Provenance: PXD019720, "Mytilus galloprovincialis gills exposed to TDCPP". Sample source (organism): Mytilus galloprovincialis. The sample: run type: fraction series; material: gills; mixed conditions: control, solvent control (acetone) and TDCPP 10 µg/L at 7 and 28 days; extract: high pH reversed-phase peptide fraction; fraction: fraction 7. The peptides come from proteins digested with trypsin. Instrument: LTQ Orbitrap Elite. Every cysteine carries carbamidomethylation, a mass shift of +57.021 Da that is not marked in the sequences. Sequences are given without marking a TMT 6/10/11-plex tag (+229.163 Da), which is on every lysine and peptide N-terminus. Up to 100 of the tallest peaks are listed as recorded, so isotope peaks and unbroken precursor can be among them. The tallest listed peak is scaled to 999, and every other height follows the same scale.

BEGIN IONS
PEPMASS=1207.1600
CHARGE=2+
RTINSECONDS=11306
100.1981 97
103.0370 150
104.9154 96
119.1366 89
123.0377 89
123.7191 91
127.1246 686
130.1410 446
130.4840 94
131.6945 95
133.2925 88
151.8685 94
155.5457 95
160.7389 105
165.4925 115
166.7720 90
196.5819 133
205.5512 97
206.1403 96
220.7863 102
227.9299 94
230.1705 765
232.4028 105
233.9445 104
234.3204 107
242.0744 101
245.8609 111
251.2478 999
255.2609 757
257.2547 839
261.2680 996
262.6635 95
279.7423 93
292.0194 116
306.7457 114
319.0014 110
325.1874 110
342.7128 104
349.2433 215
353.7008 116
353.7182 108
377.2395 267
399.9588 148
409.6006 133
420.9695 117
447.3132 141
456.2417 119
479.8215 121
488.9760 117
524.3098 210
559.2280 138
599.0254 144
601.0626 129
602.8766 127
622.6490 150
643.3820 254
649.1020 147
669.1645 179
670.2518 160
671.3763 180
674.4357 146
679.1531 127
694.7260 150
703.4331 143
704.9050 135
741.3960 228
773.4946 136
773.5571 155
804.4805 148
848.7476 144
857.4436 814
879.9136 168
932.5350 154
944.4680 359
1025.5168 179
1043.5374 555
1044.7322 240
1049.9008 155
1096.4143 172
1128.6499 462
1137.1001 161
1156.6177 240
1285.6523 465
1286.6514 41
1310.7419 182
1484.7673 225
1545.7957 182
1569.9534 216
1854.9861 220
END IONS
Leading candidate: FFFADSVIEPVQTGQAAK (99%)
PTMs: only the fixed ones; Calculated mass: 2412.3095 Da; Mass error: -1.7 ppm; Share of listed intensity explained: 36%; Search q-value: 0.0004; From protein: Nucleoside diphosphate kinase homolog 5 (MGAL_10B026190, A0A8B6DBB7); Species: Mytilus galloprovincialis; Order not shown by the fragments: A4-D5, P10-V11, G14-A16, A17-K18
Peaks accounted for: tag reporter 127.1246 | tag reporter 130.1410 | whole tag 230.1705 | PVQ internal 325.1874 | a1 349.2433 | b1 377.2395 | y2 447.3132 | b2 524.3098 | a3 643.3820 | b3 671.3763 | y5 703.4331 | y6 804.4805 | b5 857.4436 | y7 932.5350 | b6 944.4680 | b7-H2O 1025.5168 | b7 1043.5374 | y9 1128.6499 | b8 1156.6177 | b9 1285.6523 | b9 isotope 1286.6514